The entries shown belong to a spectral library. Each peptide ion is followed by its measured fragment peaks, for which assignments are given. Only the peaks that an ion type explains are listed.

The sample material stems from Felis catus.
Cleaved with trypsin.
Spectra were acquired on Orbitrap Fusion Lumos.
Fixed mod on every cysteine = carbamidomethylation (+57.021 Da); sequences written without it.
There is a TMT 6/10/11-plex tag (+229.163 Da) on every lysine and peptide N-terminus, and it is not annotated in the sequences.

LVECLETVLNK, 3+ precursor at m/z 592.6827
{102.055, 10} (imm E)
{133.043, 11} (imm C(cam))
{230.170, 48} (tag ion)
{243.134, 7} (int(LE))
{315.260, 7} (a1)
{327.201, 11} (int(VLN))
{343.255, 10} (b1)
{376.276, 57} (y1)
{442.323, 17} (b2)
{473.292, 13} (y2-NH3)
{490.318, 100} (y2)
{571.365, 76} (b3)
{603.402, 93} (y3)
{702.470, 18} (y4)
{703.400, 11} (a4)
{731.395, 95} (b4)
{803.519, 17} (y5)
{816.482, 12} (a5)
{844.478, 45} (b5)
{973.519, 35} (b6)
{1056.557, 54} (b7-H2O)
{1074.568, 28} (b7)
ID confidence: 99%

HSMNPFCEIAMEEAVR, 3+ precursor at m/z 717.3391
{110.071, 5} (imm H)
{120.080, 4} (imm F)
{133.043, 6} (imm C(cam))
{175.118, 13} (y1)
{217.133, 13} (int(PF-CO))
{230.170, 18} (tag ion)
{245.128, 4} (int(PF))
{262.086, 3} (int(CE-CO))
{290.080, 7} (int(CE))
{293.153, 4} (b3^2)
{341.169, 4} (b4-H2O^2)
{345.224, 9} (y3)
{350.176, 54} (b4^2)
{367.229, 8} (b1)
{398.702, 38} (b5^2)
{403.164, 3} (int(CEI))
{405.159, 5} (int(PFC))
{454.261, 15} (b2)
{472.236, 11} (b6^2)
{474.266, 13} (y4)
{534.201, 4} (int(PFCE))
{552.251, 3} (b7^2)
{567.288, 4} (b3-H2O)
{585.301, 19} (b3)
{603.310, 14} (y5)
{616.773, 10} (b8^2)
{671.349, 6} (a4)
{681.334, 4} (b4-H2O)
{699.344, 100} (b4)
{734.349, 36} (y6)
{796.397, 4} (b5)
{805.386, 68} (y7)
{915.468, 8} (a6)
{918.469, 30} (y8)
{943.465, 15} (b6)
{1029.501, 5} (y9-H2O)
{1047.512, 27} (y9)
{1207.542, 46} (y10)
{1232.534, 5} (b8)
{1354.611, 6} (y11)
ID confidence: 99%

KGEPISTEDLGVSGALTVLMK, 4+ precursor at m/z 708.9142
{187.143, 3} (int(LT-CO))
{197.128, 4} (int(LT-H2O))
{199.107, 4} (int(EP-CO))
{215.139, 5} (int(LT))
{227.102, 13} (int(EP))
{230.170, 15} (tag ion)
{340.187, 6} (int(EPI))
{376.275, 29} (y1)
{387.249, 7} (b3^2)
{492.318, 7} (b5^2)
{507.316, 34} (y2)
{577.353, 4} (b7-H2O^2)
{620.399, 34} (y3)
{650.880, 9} (b8^2)
{719.468, 14} (y4)
{764.935, 23} (b10^2)
{773.487, 3} (b3)
{784.439, 7} (b11-H2O^2)
{793.444, 100} (b11^2)
{820.514, 9} (y5)
{842.978, 22} (b12^2)
{886.497, 9} (b13^2)
{906.001, 9} (b14-H2O^2)
{915.005, 8} (b14^2)
{933.596, 3} (y6)
{950.523, 15} (b15^2)
{1048.582, 8} (b17-H2O^2)
ID confidence: 99%